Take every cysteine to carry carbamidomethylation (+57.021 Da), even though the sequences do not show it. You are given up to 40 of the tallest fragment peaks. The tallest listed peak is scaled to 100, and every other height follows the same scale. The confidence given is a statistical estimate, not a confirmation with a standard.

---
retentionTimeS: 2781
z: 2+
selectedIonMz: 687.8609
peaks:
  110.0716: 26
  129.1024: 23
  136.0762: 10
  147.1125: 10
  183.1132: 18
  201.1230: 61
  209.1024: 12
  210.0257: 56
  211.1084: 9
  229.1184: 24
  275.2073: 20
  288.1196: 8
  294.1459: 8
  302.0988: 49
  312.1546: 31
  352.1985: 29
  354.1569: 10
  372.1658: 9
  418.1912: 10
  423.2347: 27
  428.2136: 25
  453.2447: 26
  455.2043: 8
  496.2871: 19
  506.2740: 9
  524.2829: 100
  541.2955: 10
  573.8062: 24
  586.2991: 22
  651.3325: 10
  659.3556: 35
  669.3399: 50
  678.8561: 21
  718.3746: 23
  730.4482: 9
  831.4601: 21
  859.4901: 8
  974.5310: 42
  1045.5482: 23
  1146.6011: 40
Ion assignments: 147.11 [y1 +K] | 275.21 [y2 +K] | 730.45 [y7] | 859.49 [y8 +E] | 974.53 [y9 +D] | 1045.55 [y10 +A] | 1146.60 [y11 +T] | 573.81 [y11++] | 229.12 [b2 +EV] | 129.10 [y1-H2O] | 211.11 [b2-H2O] | 312.15 [b3-H2O] | 201.12 [a2] | 678.86 [prec-H2O++] | 288.12 [internal-TAD]
Peptide call: EVTADEVN(deam)AAVKK
Reliability: fairly high
Elemental formula: C58H99N15O23
Theoretical neutral mass: 1373.7038 Da
Precursor mass error: +2.5 ppm
Matched intensity: 36%
Protein match: Glyceraldehyde-3-phosphate dehydrogenase (BSQ49_03160, A0A3Q8CSH0)
Protein positions: 253-265
Protein's organism: Liquorilactobacillus hordei
Observed mass: 1373.707 Da

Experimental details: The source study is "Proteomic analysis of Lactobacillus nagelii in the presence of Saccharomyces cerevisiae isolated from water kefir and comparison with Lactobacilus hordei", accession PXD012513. Digestion enzyme: trypsin. These are HCD spectra acquired on Q Exactive HF.